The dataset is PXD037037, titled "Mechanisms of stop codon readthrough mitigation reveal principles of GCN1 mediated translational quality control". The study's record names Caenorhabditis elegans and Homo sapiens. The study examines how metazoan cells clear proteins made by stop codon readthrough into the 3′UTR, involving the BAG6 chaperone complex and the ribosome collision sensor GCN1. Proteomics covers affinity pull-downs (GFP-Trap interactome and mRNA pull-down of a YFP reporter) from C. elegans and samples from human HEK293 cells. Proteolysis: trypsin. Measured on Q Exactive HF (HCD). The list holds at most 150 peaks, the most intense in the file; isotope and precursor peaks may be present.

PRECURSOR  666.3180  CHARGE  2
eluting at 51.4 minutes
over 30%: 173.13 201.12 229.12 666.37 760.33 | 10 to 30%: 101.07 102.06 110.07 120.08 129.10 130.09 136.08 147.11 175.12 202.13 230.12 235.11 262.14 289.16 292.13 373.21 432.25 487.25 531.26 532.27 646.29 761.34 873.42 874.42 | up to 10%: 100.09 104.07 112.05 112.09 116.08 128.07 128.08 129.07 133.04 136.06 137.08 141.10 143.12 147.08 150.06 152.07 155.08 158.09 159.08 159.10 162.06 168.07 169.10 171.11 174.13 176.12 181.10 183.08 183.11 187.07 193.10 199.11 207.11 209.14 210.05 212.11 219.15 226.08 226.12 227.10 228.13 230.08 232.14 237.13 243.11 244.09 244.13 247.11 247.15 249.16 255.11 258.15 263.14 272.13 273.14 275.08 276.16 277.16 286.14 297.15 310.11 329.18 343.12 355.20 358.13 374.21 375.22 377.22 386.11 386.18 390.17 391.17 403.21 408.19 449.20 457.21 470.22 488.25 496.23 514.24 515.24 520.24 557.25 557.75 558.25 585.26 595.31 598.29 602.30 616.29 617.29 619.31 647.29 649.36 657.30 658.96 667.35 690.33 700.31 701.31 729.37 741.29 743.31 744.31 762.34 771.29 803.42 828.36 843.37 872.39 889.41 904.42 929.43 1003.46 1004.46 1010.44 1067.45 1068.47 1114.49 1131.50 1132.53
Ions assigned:
- y1, 147.11
- y2, 276.16
- y3, 373.21
- y4, 487.25
- y5, 616.29
- y6, 729.37
- y7, 889.41
- y8, 1003.46
- y9, 1131.50
- b2, 201.12
- b3, 329.18
- y1-H2O, 129.10
- y1-NH3, 130.09
- y2-H2O, 258.15
- y3-H2O, 355.20
- y4-NH3, 470.22
- y5-H2O, 598.29
- y7-NH3, 872.39
- y9-NH3, 1114.49
- y9-H2O 2+, 557.25
- y9-NH3 2+, 557.75
- b2-H2O, 183.11
- b7-NH3, 828.36
- a2, 173.13
- precursor-H2O 2+, 657.30
- immonium Q, 101.07
- immonium E, 102.06
- immonium C(cam), 133.04
- a2 isotope, 174.13
- b2 isotope, 202.13
- y3 isotope, 374.21
- y4 isotope, 488.25
- y9-NH3 2+ isotope, 558.25
- y5 isotope, 617.29
- y8 isotope, 1004.46
Ranked matches:
1. SIQNC(cam)IENPEK | 0.99
Elemental formula: C54H90N16O21S
Precursor error: +2.0 ppm
Matched intensity: 34%
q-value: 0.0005
Organism: Caenorhabditis elegans